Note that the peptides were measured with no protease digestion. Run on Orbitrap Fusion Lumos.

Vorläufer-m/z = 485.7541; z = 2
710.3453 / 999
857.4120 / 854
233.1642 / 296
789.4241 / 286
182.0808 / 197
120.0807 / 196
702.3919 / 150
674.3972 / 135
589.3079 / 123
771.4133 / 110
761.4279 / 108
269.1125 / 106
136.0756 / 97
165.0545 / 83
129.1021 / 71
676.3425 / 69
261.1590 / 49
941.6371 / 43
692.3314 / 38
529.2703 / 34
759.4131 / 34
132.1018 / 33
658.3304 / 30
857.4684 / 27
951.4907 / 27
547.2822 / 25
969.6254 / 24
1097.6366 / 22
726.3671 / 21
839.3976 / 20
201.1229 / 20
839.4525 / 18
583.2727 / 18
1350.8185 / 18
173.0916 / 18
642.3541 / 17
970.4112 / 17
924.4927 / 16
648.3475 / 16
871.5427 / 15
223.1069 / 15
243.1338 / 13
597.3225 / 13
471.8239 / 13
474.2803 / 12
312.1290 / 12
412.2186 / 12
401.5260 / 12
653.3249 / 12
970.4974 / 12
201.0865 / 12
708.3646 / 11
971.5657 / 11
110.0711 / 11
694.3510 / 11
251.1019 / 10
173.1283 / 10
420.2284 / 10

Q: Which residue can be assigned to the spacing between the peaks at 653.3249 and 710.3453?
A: Gap 57.0204: glycine (G), residue mass 57.0215.

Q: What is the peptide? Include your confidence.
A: LFGRDLSY
How sure: confident, 99%

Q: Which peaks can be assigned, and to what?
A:
120.0807 immonium F
136.0756 immonium Y
173.1283 internal-LS-CO
182.0808 y1
201.1229 internal-LS
233.1642 a2
251.1019 y2-H2O
261.1590 b2
269.1125 y2
474.2803 b4
589.3079 b5
653.3249 y5
674.3972 a6
692.3314 y6-H2O
702.3919 b6
710.3453 y6
761.4279 a7
771.4133 b7-H2O
789.4241 b7
839.3976 y7-H2O
857.4120 y7
970.4974 precursor

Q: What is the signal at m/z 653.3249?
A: The peak at m/z 653.3249 is y5: the last 5 residues (RDLSY), charge 1+.

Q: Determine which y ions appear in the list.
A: y1, y2, y5, y6 and y7.